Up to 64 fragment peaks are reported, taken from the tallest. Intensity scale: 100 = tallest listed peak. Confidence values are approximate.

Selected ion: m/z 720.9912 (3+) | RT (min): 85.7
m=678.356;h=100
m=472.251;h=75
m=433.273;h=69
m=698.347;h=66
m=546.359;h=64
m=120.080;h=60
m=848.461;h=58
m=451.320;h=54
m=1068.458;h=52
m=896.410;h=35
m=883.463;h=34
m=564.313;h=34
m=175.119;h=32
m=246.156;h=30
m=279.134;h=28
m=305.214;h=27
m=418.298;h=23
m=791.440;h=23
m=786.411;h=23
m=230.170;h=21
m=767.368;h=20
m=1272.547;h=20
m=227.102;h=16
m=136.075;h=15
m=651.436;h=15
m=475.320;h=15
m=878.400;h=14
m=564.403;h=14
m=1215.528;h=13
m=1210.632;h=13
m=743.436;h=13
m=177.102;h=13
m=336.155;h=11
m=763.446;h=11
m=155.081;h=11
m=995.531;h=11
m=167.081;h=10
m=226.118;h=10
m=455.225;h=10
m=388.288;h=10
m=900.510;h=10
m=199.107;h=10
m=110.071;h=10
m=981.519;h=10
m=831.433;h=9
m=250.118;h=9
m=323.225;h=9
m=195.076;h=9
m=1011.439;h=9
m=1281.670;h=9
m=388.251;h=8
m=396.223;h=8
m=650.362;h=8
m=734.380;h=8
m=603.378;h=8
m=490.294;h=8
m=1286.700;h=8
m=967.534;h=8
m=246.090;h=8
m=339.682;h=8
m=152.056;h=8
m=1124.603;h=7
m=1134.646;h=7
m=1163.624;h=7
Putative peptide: [+304.2071]-QMNLGFGDES[+79.9663]PEPEAR (near certain)
Elemental formula: C82[13C]7H139N22[15N]2O34PS
Intensity explained: 59%
Neutral mass: 2159.952 Da
Order taken from the database: G7-S10, P11-E12, P13-E14
Peak labels:
m=678.356;h=100 <b3>
m=472.251;h=75 <y4>
m=433.273;h=69 <b1>
m=698.347;h=66 <y6>
m=546.359;h=64 <?>
m=120.080;h=60 <imm F>
m=848.461;h=58 <b5>
m=451.320;h=54 <?>
m=1068.458;h=52 <y10-98>
m=896.410;h=35 <y8-98>
m=883.463;h=34 <?>
m=564.313;h=34 <b2>
m=175.119;h=32 <y1>
m=246.156;h=30 <y2>
m=279.134;h=28 <?>
m=305.214;h=27 <tag ion>
m=418.298;h=23 <?>
m=791.440;h=23 <b4>
m=786.411;h=23 <?>
m=230.170;h=21 <?>
m=767.368;h=20 <y7-98>
m=1272.547;h=20 <y12-98>
m=227.102;h=16 <internal PE>
m=136.075;h=15 <?>
m=651.436;h=15 <?>
m=475.320;h=15 <?>
m=878.400;h=14 <?>
m=564.403;h=14 <?>
m=1215.528;h=13 <y11-98>
m=1210.632;h=13 <?>
m=743.436;h=13 <?>
m=177.102;h=13 <?>
m=336.155;h=11 <?>
m=763.446;h=11 <a4>
m=155.081;h=11 <?>
m=995.531;h=11 <b6>
m=167.081;h=10 <?>
m=226.118;h=10 <?>
m=455.225;h=10 <y4-17>
m=388.288;h=10 <?>
m=900.510;h=10 <?>
m=199.107;h=10 <internal PE-28>
m=110.071;h=10 <?>
m=981.519;h=10 <?>
m=831.433;h=9 <b5-17>
m=250.118;h=9 <?>
m=323.225;h=9 <?>
m=195.076;h=9 <?>
m=1011.439;h=9 <y9-98>
m=1281.670;h=9 <?>
m=388.251;h=8 <?>
m=396.223;h=8 <?>
m=650.362;h=8 <a3>
m=734.380;h=8 <?>
m=603.378;h=8 <?>
m=490.294;h=8 <?>
m=1286.700;h=8 <?>
m=967.534;h=8 <a6>
m=246.090;h=8 <internal MN>
m=339.682;h=8 <?>
m=152.056;h=8 <?>
m=1124.603;h=7 <?>
m=1134.646;h=7 <?>
m=1163.624;h=7 <?>

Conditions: Biological source: Mus musculus. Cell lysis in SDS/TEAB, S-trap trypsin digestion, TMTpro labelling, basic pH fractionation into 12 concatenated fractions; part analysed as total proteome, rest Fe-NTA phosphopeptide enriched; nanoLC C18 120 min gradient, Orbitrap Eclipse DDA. Sample conditions: material: chondrocytes; extract: phosphopeptide enriched (Fe-NTA); fraction: 05. The protease here was trypsin.